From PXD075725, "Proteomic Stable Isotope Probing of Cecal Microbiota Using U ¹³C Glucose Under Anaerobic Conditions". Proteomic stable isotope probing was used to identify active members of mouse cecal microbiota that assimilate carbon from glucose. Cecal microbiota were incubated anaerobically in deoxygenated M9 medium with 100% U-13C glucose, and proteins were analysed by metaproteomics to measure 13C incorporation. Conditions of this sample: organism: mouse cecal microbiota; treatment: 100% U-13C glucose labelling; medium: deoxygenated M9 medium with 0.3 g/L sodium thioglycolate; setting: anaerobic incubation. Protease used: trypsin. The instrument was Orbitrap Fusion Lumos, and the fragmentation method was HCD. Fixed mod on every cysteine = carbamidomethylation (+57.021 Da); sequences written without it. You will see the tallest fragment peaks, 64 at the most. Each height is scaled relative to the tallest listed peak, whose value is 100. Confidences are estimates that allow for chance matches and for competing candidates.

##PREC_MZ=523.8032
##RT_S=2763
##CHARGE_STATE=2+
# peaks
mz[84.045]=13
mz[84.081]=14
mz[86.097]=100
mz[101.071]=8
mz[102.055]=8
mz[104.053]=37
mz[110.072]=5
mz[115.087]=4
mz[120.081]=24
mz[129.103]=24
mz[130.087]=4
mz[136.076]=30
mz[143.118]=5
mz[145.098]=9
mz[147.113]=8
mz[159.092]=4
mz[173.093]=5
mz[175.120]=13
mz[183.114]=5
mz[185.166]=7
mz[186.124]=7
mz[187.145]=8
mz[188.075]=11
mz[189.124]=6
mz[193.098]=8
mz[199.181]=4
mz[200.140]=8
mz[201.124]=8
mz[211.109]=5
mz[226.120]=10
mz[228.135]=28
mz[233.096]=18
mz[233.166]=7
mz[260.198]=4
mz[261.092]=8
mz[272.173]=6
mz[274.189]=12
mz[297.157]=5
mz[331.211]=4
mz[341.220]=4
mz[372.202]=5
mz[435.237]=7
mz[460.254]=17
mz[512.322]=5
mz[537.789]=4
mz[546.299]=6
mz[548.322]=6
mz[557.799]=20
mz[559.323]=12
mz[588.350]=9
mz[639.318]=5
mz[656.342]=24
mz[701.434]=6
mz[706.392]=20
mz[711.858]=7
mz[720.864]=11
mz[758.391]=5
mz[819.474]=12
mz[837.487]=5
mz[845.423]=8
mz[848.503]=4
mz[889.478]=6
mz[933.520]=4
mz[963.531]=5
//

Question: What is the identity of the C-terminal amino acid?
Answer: Residue: arginine (R).

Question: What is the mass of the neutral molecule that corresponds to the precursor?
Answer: The expression (m/z − 1.00728) × 2 evaluates to 1045.592 Da.

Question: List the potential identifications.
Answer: INIFVEGVR (confidence 99%)

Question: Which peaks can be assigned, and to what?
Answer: immonium E-H2O at 84.045, immonium L/I at 86.097, immonium E at 102.055, immonium F at 120.081, y1 at 175.120, a2 at 200.140, b2-NH3 at 211.109, b2 at 228.135, y2 at 274.189, y3 at 331.211, b3 at 341.220, y4 at 460.254, y5 at 559.323, y6 at 706.392, y7 at 819.474, y8 at 933.520
Likely also present: MEGYQDFLKGEVR [z=3] - b2 at 261.092, y5 at 588.350, y6 at 701.434, y7 at 848.503, y8 at 963.531